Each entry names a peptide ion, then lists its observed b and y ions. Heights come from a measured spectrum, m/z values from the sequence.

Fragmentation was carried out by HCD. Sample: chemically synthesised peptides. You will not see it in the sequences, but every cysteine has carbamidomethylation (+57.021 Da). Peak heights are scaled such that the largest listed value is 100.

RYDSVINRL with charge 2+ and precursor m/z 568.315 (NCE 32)
132.10, 9 (y1+); 288.20, 5 (y2+); 320.17, 8 (b2+); 402.25, 8 (y3+); 435.20, 100 (b3+); 502.77, 58 (b8++); 515.33, 7 (y4+); 522.23, 15 (b4+)
614.40, 7 (y5+); 621.30, 57 (b5+); 701.43, 99 (y6+); 734.38, 53 (b6+); 816.46, 24 (y7+); 848.43, 31 (b7+); 979.52, 33 (y8+)

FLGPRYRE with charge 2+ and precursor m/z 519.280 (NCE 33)
148.06, 4 (y1+); 261.16, 62 (b2+); 304.16, 8 (y2+); 318.18, 17 (b3+); 360.69, 17 (y5++); 389.20, 38 (y6++); 445.75, 100 (b7++); 467.22, 25 (y3+)
571.34, 12 (b5+); 720.38, 4 (y5+); 734.40, 8 (b6+); 777.40, 25 (y6+); 890.48, 12 (y7+)

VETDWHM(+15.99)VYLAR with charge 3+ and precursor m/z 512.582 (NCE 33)
175.12, 28 (y1+); 229.12, 81 (b2+); 246.16, 17 (y2+); 330.17, 5 (b3+); 359.24, 25 (y3+); 445.19, 1 (b4+); 453.24, 83 (y7++); 522.30, 52 (y4+)
546.28, 71 (y8++); 603.79, 30 (y9++); 621.37, 54 (y5+); 654.31, 100 (y10++); 718.84, 43 (y11++); 768.41, 54 (y6+); 905.47, 23 (y7+); 915.37, 3 (b7+)
1091.55, 4 (y8+); 1206.57, 2 (y9+)

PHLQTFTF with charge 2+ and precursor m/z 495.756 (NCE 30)
166.09, 100 (y1+); 235.12, 30 (b2+); 267.13, 39 (y2+); 289.16, 3 (b5++); 348.20, 7 (b3+); 362.69, 2 (b6++); 413.22, 9 (b7++); 476.26, 15 (b4+)
577.31, 17 (b5+); 724.38, 16 (b6+); 825.43, 9 (b7+)

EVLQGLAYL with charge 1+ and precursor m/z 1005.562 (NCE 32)
132.10, 2 (y1+); 229.12, 100 (b2+); 295.17, 49 (y2+); 342.20, 46 (b3+); 366.20, 8 (y3+); 470.26, 53 (b4+); 527.28, 98 (b5+); 536.31, 3 (y5+)
640.37, 46 (b6+); 664.37, 14 (y6+); 711.40, 42 (b7+); 777.45, 7 (y7+); 874.47, 12 (b8+)

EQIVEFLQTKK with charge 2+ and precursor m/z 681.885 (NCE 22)
147.11, 19 (y1+); 258.11, 100 (b2+); 275.21, 8 (y2+); 371.19, 57 (b3+); 376.26, 20 (y3+); 447.26, 1 (y7++); 470.26, 19 (b4+); 496.79, 13 (y8++)
504.31, 19 (y4+); 553.33, 46 (y9++); 599.30, 12 (b5+); 746.37, 5 (b6+); 764.47, 39 (y6+); 859.46, 5 (b7+); 893.51, 60 (y7+); 987.51, 4 (b8+)
992.58, 66 (y8+); 1088.56, 4 (b9+); 1105.66, 49 (y9+); 1216.66, 4 (b10+)

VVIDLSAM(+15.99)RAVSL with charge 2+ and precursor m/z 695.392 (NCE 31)
132.10, 9 (y1+); 199.14, 100 (b2+); 219.13, 43 (y2+); 312.23, 11 (b3+); 427.26, 28 (b4+); 501.28, 17 (b9++); 536.79, 4 (b10++); 540.34, 4 (b5+)
545.34, 7 (y5+); 586.33, 6 (b11++); 692.38, 9 (y6+); 763.41, 19 (y7+); 850.45, 53 (y8+); 963.53, 24 (y9+); 1072.58, 13 (b10+); 1078.56, 42 (y10+)
1171.65, 17 (b11+); 1191.64, 40 (y11+); 1290.71, 3 (y12+)

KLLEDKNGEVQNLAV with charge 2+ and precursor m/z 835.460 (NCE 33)
118.09, 11 (y1+); 189.12, 25 (y2+); 242.19, 33 (b2+); 302.21, 5 (y3+); 355.27, 42 (b3+); 416.25, 4 (y4+); 484.31, 30 (b4+); 514.27, 14 (b9++)
544.31, 4 (y5+); 563.81, 19 (b10++); 599.34, 46 (b5+); 627.84, 58 (b11++); 684.86, 100 (b12++); 741.40, 40 (b13++); 776.92, 19 (b14++); 841.48, 7 (b7+)
898.50, 9 (b8+); 1027.54, 35 (b9+); 1071.58, 4 (y10+); 1126.61, 30 (b10+); 1254.67, 16 (b11+); 1368.71, 7 (b12+)

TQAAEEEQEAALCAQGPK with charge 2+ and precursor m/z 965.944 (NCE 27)
230.11, 60 (b2+); 244.17, 9 (y2+); 301.15, 54 (b3+); 301.19, 37 (y3+); 372.19, 32 (b4+); 429.25, 15 (y4+); 500.28, 26 (y5+); 501.23, 25 (b5+)
630.27, 25 (b6+); 660.31, 74 (y6+); 759.32, 24 (b7+); 773.40, 70 (y7+); 780.35, 1 (y14++); 815.87, 3 (y15++); 844.43, 83 (y8+); 851.39, 17 (y16++)
887.37, 18 (b8+); 915.47, 100 (y9+); 1016.42, 28 (b9+); 1044.51, 72 (y10+); 1087.45, 21 (b10+); 1158.49, 20 (b11+); 1172.57, 63 (y11+); 1271.57, 13 (b12+)
1301.62, 68 (y12+); 1430.66, 61 (y13+); 1431.61, 15 (b13+); 1502.64, 2 (b14+); 1559.70, 35 (y14+); 1630.74, 28 (y15+); 1701.77, 22 (y16+)